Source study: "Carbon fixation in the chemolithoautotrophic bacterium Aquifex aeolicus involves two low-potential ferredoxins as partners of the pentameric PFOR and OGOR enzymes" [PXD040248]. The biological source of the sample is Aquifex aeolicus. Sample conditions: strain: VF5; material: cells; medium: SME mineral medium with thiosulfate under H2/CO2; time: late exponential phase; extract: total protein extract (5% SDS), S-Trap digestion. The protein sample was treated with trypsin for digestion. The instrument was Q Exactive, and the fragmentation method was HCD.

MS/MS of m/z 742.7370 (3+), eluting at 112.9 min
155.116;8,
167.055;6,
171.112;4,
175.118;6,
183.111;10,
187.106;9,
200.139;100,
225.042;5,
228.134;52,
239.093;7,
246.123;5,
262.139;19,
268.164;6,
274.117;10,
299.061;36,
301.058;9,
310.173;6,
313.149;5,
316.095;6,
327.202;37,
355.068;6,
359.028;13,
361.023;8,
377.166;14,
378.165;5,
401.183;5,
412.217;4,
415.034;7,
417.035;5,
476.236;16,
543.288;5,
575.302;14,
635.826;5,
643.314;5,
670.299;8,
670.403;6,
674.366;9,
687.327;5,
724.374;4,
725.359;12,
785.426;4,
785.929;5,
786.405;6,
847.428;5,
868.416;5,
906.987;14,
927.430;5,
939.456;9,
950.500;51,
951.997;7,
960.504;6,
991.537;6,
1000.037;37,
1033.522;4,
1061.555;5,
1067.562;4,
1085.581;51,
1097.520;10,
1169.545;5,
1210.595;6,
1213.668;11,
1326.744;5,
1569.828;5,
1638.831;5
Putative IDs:
1) NLVSGSVENLKPSQVVVVDDK (prob. 99%)
Mods: none; Formula: C96H164N26O34; Theoretical neutral mass: 2225.1903 Da; Precursor error: -0.5 ppm; Matched intensity: 63%; Cleavages seen: 13 of 20; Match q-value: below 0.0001; Protein match: Flagellar M-ring protein (fliF, O67241); Location: 194-214; Taxon: Aquifex aeolicus
Fragment ions: 262.139 -> y2; 377.166 -> y3; 476.236 -> y4; 575.302 -> y5; 674.366 -> y6; 1085.581 -> y10; 543.288 -> y10^2; 1213.668 -> y11; 1326.744 -> y12; 1569.828 -> y14; 785.426 -> y14^2; 906.987 -> y17^2; 950.500 -> y18^2; 1000.037 -> y19^2; 228.134 -> b2; 327.202 -> b3; 786.405 -> b8; 1067.562 -> y10-H2O; 310.173 -> b3-NH3; 200.139 -> a2; 187.106 -> VS internal; 313.149 -> PSQ internal; 412.217 -> PSQV internal; 785.929 -> y14^2+i